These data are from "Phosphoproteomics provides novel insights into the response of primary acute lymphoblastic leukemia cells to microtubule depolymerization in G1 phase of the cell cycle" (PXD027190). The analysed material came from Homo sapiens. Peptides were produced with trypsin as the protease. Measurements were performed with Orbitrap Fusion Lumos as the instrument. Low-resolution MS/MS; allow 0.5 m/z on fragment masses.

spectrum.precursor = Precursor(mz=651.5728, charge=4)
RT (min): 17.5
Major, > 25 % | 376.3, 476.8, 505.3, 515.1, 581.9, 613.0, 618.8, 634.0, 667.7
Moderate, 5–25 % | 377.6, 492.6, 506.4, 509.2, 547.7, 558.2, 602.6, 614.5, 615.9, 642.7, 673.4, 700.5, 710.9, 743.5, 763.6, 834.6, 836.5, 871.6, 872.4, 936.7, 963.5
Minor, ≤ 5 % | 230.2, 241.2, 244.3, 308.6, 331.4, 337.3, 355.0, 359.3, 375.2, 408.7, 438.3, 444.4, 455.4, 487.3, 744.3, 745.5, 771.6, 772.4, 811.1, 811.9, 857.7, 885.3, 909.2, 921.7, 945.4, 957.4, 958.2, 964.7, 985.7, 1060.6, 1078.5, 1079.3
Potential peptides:
1. (+229.16)-EREK(+229.16)EIS(+79.97)DDEAEEEK(+229.16) (very high, 99%)
Calculated monoisotopic mass: 2602.2620 Da | Mass error: +0.0 ppm | Bond coverage: 7 of 14 | Protein: Heat shock protein HSP 90-beta (HSP90AB1, P08238) | Protein positions: 220-234 | Protein's organism: Homo sapiens
Marked peaks:
376.3 y1
505.3 y2
634.0 y3
834.6 y5
963.5 y6
1078.5 y7
547.7 b9³⁺
614.5 b11³⁺
985.7 b12²⁺
700.5 b13³⁺
745.5 y4-H2O
945.4 y6-H2O
492.6 b4-H2O²⁺
476.8 b8-H3PO4³⁺
836.5 b10-H3PO4²⁺
558.2 b10-H3PO4³⁺
872.4 b11-H3PO4²⁺
581.9 b11-H3PO4³⁺
936.7 b12-H3PO4²⁺
667.7 b13-H3PO4³⁺
710.9 b14-H3PO4³⁺
515.1 b2 or b9-H3PO4³⁺
763.6 b8²⁺ or y4
506.4 y2 M+1
964.7 y6 M+1
1079.3 y7 M+1